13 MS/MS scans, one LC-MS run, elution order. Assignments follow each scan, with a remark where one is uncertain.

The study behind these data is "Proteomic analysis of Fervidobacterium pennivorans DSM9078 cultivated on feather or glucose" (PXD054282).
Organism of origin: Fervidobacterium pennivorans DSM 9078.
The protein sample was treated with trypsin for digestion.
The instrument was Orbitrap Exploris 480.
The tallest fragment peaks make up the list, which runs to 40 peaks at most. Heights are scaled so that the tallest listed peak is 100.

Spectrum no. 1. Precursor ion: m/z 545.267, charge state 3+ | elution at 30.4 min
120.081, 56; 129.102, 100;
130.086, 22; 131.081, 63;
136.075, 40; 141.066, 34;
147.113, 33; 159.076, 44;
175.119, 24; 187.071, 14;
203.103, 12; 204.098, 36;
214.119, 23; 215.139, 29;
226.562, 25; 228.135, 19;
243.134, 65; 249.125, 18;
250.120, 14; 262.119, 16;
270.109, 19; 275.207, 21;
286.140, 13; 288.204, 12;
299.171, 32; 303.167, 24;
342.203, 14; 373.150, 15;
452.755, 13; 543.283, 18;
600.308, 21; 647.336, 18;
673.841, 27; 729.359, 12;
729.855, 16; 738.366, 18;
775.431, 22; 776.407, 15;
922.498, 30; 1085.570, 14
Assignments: 147.113: y1 +K; 275.207: y2 +K; 647.336: y5 +ENE; 775.431: y6 +K; 922.498: y7 +F; 1085.570: y8 +Y; 543.283: y8^2+; 600.308: y9^2+ +N; 673.841: y10^2+ +F; 738.366: y11^2+ +E; 159.076: b2 +GT; 129.102: y1-H2O; 130.086: y1-NH3; 729.359: y11-H2O^2+; 729.855: y11-NH3^2+; 141.066: b2-H2O; 270.109: b3-H2O; 131.081: a2; 262.119: FN internal; 120.081: imm. F; 136.075: imm. Y
Best match: GTEFNYFKENEKK (99%)
Precursor neutral mass: 1632.779 Da

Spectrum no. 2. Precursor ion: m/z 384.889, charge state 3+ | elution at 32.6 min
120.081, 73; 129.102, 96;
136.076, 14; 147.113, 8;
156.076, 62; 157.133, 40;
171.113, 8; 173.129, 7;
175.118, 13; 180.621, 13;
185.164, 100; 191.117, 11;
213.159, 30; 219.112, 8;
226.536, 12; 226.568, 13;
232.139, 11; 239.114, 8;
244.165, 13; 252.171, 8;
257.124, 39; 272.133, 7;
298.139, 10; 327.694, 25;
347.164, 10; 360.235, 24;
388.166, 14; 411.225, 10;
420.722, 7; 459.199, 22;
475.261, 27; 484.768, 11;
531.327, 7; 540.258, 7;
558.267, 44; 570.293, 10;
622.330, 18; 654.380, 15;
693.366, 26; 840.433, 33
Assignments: 147.113: y1 +K; 360.235: y3 +GR; 180.621: y3^2+; 475.261: y4 +D; 622.330: y5 +F; 693.366: y6 +A; 840.433: y7 +F; 420.722: y7^2+; 484.768: y8^2+ +K; 531.327: b5; 129.102: y1-H2O; 157.133: a2; 120.081: imm. F
Best match: ALKFAFDGRK (99%)
Precursor neutral mass: 1151.645 Da

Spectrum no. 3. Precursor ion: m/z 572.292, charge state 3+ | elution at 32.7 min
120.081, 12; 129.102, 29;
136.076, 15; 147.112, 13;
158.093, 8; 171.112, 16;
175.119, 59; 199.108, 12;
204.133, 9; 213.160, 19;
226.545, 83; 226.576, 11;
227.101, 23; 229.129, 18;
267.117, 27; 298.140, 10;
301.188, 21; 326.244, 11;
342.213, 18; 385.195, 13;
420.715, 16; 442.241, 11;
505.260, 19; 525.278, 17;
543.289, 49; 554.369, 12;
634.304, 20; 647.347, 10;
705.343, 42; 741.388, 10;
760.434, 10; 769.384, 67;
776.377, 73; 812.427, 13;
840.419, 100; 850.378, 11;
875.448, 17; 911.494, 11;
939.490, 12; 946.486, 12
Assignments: 147.112: y1 +K; 505.260: y4 +TQE; 634.304: y5 +E; 705.343: y6 +A; 776.377: y7 +A; 875.448: y8 +V; 946.486: y9 +A; 442.241: b4; 543.289: b5 +T; 769.384: b7 +PE; 385.195: b7^2+; 840.419: b8 +A; 420.715: b8^2+; 939.490: b9 +V; 129.102: y1-H2O; 525.278: b5-H2O; 741.388: a7; 812.427: a8; 911.494: a9; 171.112: AV internal; 199.108: TP internal; 227.101: PE internal; 298.140: PEA internal
Best match: RGEVTPEAVAAETQEK (99%)
Precursor neutral mass: 1713.854 Da

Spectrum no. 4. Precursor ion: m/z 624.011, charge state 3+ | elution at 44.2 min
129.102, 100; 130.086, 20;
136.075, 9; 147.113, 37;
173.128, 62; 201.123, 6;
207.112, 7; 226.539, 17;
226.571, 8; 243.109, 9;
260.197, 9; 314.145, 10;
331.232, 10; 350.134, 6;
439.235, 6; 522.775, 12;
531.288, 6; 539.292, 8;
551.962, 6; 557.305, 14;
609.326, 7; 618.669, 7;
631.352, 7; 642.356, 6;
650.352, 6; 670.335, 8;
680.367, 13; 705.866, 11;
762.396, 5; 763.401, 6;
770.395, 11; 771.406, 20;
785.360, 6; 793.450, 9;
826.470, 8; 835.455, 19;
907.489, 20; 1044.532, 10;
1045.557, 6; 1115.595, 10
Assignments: 147.113: y1 +K; 260.197: y2 +I; 331.232: y3 +A; 609.326: y5 +YD; 680.367: y6 +A; 793.450: y7 +L; 907.489: y8 +N; 1044.532: y9 +H; 522.775: y9^2+; 1115.595: y10 +A; 650.352: y12^2+ +AL; 771.406: y14^2+ +NQ; 835.455: y15^2+ +K; 557.305: y15^3+; 201.123: b2 +SL; 642.356: b6; 826.470: b8 +LA; 539.292: b10^2+ +HN; 631.352: b12^2+ +LA; 770.395: b14^2+ +YD; 129.102: y1-H2O; 130.086: y1-NH3; 705.866: y13-NH3^2+; 762.396: y14-H2O^2+; 173.128: a2; 243.109: NQ internal; 314.145: NQA internal; 350.134: AYD internal; 136.075: imm. Y
Best match: SLKNQALAHNLAYDAIK (99%)
Precursor neutral mass: 1869.011 Da

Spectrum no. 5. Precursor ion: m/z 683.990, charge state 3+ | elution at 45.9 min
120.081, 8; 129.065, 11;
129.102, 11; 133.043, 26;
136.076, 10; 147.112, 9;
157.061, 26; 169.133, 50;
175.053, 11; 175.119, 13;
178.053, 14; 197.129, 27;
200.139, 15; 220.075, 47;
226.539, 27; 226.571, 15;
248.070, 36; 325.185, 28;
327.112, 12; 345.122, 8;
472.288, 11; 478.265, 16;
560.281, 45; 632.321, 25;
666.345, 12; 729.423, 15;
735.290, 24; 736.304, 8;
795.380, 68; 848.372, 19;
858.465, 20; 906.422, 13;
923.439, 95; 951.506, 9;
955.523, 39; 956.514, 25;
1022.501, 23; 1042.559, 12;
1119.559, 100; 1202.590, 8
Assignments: 147.112: y1 +K; 729.423: y6; 858.465: y7 +E; 955.523: y8 +P; 478.265: y8^2+; 1042.559: y9 +S; 1202.590: y10 +C[Carbamidomethyl]; 735.290: b6; 848.372: b7 +I; 129.102: y1-H2O; 133.043: imm. C(cam); 136.076: imm. Y
Best match: MGM[Oxidation]HYVIC[Carbamidomethyl]SPESLRPEK (45%); M[Oxidation]GMHYVIC[Carbamidomethyl]SPESLRPEK (40%)
These differ only in where the modification sits.
Precursor neutral mass: 2048.948 Da

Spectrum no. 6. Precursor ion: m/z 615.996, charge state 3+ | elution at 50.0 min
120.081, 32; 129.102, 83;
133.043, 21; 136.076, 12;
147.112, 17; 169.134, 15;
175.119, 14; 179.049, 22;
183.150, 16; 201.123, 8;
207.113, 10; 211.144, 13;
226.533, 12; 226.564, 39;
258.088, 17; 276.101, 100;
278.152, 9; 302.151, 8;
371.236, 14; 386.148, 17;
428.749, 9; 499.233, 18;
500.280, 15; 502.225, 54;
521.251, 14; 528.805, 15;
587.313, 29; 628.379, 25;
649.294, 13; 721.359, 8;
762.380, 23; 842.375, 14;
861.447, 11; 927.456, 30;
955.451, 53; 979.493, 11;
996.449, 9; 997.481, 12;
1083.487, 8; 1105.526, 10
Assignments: 147.112: y1 +K; 278.152: y2 +M; 649.294: y5 +NEQ; 762.380: y6 +L; 861.447: y7 +V; 1105.526: y9 +DE; 371.236: b3 +RTI; 500.280: b4 +E; 628.379: b5 +K; 428.749: b7^2+ +ID; 129.102: y1-H2O
Best match: RTIEKIDEVLNEQMK (99%)
Precursor neutral mass: 1844.966 Da

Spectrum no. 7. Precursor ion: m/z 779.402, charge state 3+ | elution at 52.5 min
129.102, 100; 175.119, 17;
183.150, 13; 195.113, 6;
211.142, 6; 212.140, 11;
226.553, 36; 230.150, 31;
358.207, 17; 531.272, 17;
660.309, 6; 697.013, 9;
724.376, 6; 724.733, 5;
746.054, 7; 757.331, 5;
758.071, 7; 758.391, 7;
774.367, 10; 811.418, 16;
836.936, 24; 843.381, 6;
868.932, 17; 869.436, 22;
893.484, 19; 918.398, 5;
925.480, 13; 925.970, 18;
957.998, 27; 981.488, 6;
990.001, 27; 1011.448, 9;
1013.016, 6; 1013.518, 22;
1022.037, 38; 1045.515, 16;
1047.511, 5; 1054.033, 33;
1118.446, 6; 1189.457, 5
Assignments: 175.119: y1 +R; 811.418: y13^2+; 925.480: y15^2+ +ID; 990.001: y16^2+ +E; 1054.033: y17^2+ +Q; 230.150: b2 +TK; 358.207: b3 +Q; 868.932: b14^2+; 893.484: y15-CH4SO^2+; 957.998: y16-CH4SO^2+; 981.488: y16-NH3^2+; 1022.037: y17-CH4SO^2+; 1045.515: y17-NH3^2+; 212.140: b2-H2O; 869.436: b8-CH4SO; 758.071: p-CH4SO^3+
Best match: TKQEIDAM[Oxidation]IEYIRETPQVR (90%)
Precursor neutral mass: 2335.184 Da

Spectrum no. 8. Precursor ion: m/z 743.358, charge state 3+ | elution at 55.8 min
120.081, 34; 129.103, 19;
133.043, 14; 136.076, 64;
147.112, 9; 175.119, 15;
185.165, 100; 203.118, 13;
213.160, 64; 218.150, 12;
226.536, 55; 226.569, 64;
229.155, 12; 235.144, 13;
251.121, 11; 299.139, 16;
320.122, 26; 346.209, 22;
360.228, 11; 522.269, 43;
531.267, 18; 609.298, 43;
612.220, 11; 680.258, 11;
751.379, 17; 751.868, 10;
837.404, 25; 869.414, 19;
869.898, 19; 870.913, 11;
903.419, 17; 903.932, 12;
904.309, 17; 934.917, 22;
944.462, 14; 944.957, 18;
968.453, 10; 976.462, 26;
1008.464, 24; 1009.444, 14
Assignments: 147.112: y1 +K; 218.150: y2 +A; 346.209: y4 +GA; 869.414: y17^2+; 934.917: y18^2+ +M; 1008.464: y19^2+ +F; 213.160: b2 +LV; 360.228: b3 +F; 129.103: y1-H2O; 837.404: y17-CH4SO^2+; 976.462: y19-CH4SO^2+; 185.165: a2; 120.081: imm. F
Best match: LVFMGDGRNNM[Oxidation]ANSLM[Oxidation]VGAAK (80%)
Precursor neutral mass: 2227.052 Da

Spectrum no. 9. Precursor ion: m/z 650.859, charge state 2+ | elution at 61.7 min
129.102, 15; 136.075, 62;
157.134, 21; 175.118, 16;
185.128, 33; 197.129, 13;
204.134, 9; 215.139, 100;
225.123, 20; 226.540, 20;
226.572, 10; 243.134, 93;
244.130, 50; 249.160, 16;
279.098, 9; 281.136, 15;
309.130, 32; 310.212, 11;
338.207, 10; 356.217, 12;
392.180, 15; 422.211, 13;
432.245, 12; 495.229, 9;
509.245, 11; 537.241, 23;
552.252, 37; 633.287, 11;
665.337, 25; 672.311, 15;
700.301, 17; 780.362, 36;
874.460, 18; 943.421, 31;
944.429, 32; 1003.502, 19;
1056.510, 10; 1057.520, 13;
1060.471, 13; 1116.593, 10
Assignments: 204.134: y2 +GK; 432.245: y4 +DL; 874.460: y8; 1003.502: y9 +E; 1116.593: y10 +L; 185.128: b2 +LA; 129.102: y1-H2O; 157.134: a2
Best match: LALENTNIDLGK (90%)
Precursor neutral mass: 1299.703 Da

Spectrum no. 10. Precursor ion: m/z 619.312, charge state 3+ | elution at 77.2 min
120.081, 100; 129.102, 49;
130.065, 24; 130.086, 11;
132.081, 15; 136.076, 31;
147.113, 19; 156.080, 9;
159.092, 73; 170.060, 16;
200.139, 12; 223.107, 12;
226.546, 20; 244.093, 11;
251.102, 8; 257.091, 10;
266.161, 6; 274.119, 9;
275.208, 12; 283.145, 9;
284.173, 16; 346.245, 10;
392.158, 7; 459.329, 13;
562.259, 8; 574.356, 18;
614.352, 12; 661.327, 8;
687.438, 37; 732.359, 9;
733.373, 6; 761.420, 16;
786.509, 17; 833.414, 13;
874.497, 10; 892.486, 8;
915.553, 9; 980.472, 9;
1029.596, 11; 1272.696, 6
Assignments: 147.113: y1 +K; 275.208: y2 +K; 346.245: y3 +A; 459.329: y4 +I; 574.356: y5 +D; 687.438: y6 +L; 786.509: y7 +V; 915.553: y8 +E; 1029.596: y9 +N; 274.119: b2 +WS; 129.102: y1-H2O; 130.086: y1-NH3; 200.139: AK internal; 223.107: SY-CO internal; 244.093: NE internal; 251.102: SY internal; 120.081: imm. F; 136.076: imm. Y; 159.092: imm. W
Best match: WSYFNENEVLDIAKK (99%)
Precursor neutral mass: 1854.914 Da

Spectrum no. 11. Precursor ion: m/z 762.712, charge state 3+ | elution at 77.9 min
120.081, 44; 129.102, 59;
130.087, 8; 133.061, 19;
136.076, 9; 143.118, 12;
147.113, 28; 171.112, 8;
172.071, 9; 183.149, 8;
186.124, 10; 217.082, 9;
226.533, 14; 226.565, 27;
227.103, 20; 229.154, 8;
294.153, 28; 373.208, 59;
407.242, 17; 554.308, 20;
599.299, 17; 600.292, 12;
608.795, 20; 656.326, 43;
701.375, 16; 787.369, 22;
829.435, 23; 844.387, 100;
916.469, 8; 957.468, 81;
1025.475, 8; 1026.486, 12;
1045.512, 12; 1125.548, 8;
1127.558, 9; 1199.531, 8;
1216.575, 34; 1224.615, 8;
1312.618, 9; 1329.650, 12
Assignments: 147.113: y1 +K; 373.208: y3 +PE; 599.299: y5 +PE; 656.326: y6 +G; 787.369: y7 +M; 844.387: y8 +G; 957.468: y9 +I; 294.153: b3 +GVH; 407.242: b4 +I; 554.308: b5 +F; 701.375: b6 +F; 829.435: b7 +Q; 916.469: b8 +S; 1045.512: b9 +E; 1216.575: b11 +NG; 608.795: b11^2+; 1329.650: b12 +I; 130.087: y1-NH3; 1199.531: b11-NH3; 1312.618: b12-NH3; 129.102: a2; 143.118: GI-CO internal; 171.112: GI internal; 172.071: NG internal; 217.082: SE internal; 227.103: PE internal; 120.081: imm. F
Best match: GVHIFFQSENGIIGMGPEPEK (99%)
Precursor neutral mass: 2285.114 Da

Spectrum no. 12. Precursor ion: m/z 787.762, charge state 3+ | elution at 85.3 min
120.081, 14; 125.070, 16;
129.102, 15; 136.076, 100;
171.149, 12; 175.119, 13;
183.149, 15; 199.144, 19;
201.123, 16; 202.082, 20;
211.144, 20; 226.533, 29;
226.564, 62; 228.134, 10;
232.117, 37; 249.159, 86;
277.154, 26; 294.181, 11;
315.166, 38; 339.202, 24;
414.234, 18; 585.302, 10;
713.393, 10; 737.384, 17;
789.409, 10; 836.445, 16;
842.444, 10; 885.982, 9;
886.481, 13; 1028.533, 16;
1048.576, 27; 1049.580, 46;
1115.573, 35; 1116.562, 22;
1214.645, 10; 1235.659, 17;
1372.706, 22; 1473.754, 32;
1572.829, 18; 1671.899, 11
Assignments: 294.181: y2 +FK; 585.302: y4 +YQ; 713.393: y5 +K; 842.444: y6 +E; 1028.533: y8 +SV; 1115.573: y9 +S; 1214.645: y10 +V; 1372.706: y12 +GT; 1473.754: y13 +T; 737.384: y13^2+; 1572.829: y14 +V; 1671.899: y15 +V; 836.445: y15^2+; 885.982: y16^2+ +V; 277.154: b2 +YL; 129.102: y1-H2O; 249.159: a2; 171.149: VV-CO internal; 199.144: VV internal; 201.123: LS internal; 202.082: SN internal; 228.134: NL internal; 315.166: LSN internal; 414.234: SNLV internal; 120.081: imm. F; 136.076: imm. Y; 886.481: y16^2+ isotope
Best match: YLSNLVVVTGTVSSVEKYQFK (99%)
Precursor neutral mass: 2360.264 Da

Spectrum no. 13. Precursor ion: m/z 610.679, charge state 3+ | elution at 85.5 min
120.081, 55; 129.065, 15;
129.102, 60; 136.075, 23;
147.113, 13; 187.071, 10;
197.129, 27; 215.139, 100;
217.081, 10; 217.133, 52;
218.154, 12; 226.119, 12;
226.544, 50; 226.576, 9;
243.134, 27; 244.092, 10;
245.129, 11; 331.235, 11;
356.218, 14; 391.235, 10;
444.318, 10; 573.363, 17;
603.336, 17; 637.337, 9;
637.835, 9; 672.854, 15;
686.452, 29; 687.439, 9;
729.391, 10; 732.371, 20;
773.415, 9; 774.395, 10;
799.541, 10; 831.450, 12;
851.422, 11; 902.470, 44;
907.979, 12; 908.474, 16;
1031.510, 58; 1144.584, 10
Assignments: 147.113: y1 +K; 218.154: y2 +A; 331.235: y3 +I; 444.318: y4 +I; 573.363: y5 +E; 686.452: y6 +I; 799.541: y7 +I; 773.415: b7; 902.470: b8 +E; 1031.510: b9 +E; 1144.584: b10 +I; 129.102: y1-H2O; 356.218: EII internal
Best match: SVRELTSEEIIEIIAK (99%)
Precursor neutral mass: 1829.015 Da